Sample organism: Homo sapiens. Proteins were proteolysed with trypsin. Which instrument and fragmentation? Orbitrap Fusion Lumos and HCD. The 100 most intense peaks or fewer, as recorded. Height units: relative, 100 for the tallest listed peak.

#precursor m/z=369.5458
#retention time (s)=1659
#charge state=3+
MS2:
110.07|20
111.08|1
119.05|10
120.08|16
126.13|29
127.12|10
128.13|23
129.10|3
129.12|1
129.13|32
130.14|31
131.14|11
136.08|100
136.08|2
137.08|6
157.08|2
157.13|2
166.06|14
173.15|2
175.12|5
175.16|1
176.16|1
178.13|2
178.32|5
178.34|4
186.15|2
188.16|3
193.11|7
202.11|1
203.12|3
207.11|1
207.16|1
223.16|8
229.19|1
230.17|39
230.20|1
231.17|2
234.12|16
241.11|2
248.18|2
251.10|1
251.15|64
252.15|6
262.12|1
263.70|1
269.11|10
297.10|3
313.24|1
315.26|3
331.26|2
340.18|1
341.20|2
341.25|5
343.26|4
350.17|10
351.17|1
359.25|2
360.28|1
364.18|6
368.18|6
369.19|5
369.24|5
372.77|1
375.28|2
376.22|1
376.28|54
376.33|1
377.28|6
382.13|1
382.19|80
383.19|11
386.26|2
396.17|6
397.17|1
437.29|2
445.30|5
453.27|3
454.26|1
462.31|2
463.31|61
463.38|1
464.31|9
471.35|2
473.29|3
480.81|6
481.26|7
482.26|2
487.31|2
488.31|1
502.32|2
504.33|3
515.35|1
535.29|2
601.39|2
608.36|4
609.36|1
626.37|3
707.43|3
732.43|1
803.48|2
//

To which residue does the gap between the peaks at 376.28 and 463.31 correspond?
The step is 87.03; serine (S) has residue mass 87.03 and matches it.

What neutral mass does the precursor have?
1105.616 Da = 3 × (m/z − 1.00728).

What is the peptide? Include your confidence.
1. IHMVYSK[TMT6plex] [0.98]

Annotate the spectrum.
136.08 Y immonium, 382.19 b3, 251.15 b2, 463.31 y2, 376.28 y1, 230.17 cleaved tag, 129.13 reporter, 130.14 reporter, 126.13 reporter, 128.13 reporter, 110.07 H immonium, 383.19 b3 M+1, 131.14 reporter, 127.12 reporter, 269.11 int(HM), 464.31 y2 M+1, 223.16 a2, 481.26 b4, 364.18 b3-H2O, 252.15 b2 M+1, 368.18 int(HMV), 137.08 Y immonium M+1, 377.28 y1 M+1, 445.30 y2-H2O, 608.36 y3-H2O, 626.37 y3, 707.43 y4-H2O, 453.27 a4, 231.17 cleaved tag M+1, 482.26 b4 M+1, 359.25 y1-NH3, 241.11 int(HM-CO), 251.10 int(YS), 609.36 y3-H2O M+1, 111.08 H immonium M+1

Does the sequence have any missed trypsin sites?
Missed cleavages: none.

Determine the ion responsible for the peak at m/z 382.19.
Peak at m/z 382.19, assigned b3: the first 3 residues (IHM), charge 1+.